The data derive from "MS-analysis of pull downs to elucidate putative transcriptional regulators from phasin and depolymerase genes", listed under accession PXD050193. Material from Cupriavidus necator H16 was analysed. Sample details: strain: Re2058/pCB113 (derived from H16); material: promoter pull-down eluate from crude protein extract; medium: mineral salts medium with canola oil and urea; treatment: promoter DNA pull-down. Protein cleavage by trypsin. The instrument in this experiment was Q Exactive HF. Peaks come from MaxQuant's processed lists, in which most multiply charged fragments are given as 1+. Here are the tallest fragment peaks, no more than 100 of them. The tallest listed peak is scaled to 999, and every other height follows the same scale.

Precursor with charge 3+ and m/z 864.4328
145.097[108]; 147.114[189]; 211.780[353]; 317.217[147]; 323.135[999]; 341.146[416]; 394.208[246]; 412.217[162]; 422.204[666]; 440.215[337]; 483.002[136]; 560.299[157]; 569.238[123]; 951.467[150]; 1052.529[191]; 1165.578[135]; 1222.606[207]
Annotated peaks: [(147.114, "y1"), (317.217, "y3"), (560.299, "y6"), (951.467, "y9"), (1052.529, "y10"), (341.146, "b4"), (440.215, "b5"), (323.135, "b4-H2O"), (422.204, "b5-H2O"), (412.217, "a5")]
Likeliest peptide: [Gln->pyro-Glu]-QGATVIGTATSEAGAAGITDYLGADGLK
Assignment confidence: very likely, 90%
Elemental formula: C111H179N29O42
Bonds covered: 7 of 27
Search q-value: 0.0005
Protein match: 3-oxoacyl-[acyl-carrier-protein] reductase (fabG, Q0K8M1)
Location: 30-57
Taxon: Cupriavidus necator
Measured neutral mass: 2590.277 Da
Order taken from the database: Q1-T4, I6-I18, D20-L22, G23-D25, G26-L27